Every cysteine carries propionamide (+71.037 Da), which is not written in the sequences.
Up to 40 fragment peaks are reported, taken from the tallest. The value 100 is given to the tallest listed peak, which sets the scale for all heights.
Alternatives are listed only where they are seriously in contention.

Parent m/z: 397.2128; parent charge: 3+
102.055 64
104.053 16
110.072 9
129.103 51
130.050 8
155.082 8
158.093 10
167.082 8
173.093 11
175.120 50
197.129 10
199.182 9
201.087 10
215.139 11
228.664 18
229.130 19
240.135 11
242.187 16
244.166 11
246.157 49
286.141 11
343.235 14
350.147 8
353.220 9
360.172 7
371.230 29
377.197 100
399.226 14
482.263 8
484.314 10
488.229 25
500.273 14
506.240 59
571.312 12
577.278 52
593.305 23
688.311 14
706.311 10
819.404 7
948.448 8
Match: IKEIEAEMAR, 99%
Formula: C50H88N14O17S
Monoisotopic mass: 1188.6173 Da
Explained intensity: 71%
Backbone bonds with an ion: 8 of 9
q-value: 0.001
Measured neutral mass: 1188.617 Da
Order not fixed by the main ion series: I1-K2
Fragment assignments:
175.120	y_1
246.157	y_2
377.197	y_3
506.240	y_4
577.278	y_5
819.404	y_7
948.448	y_8
242.187	b_2
371.230	b_3
484.314	b_4
158.093	y_1-NH3
229.130	y_2-NH3
360.172	y_3-NH3
488.229	y_4-H2O
688.311	y_6-H2O
353.220	b_3-H2O
343.235	a_3
173.093	int. EA-CO
201.087	int. EA
500.273	int. KEIE
102.055	imm(E)
104.053	imm(M)

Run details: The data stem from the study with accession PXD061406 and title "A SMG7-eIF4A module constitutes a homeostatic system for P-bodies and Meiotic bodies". Species sampled: Arabidopsis thaliana. The sample was digested using trypsin. The instrument was LTQ Orbitrap Elite, and the fragmentation method was HCD.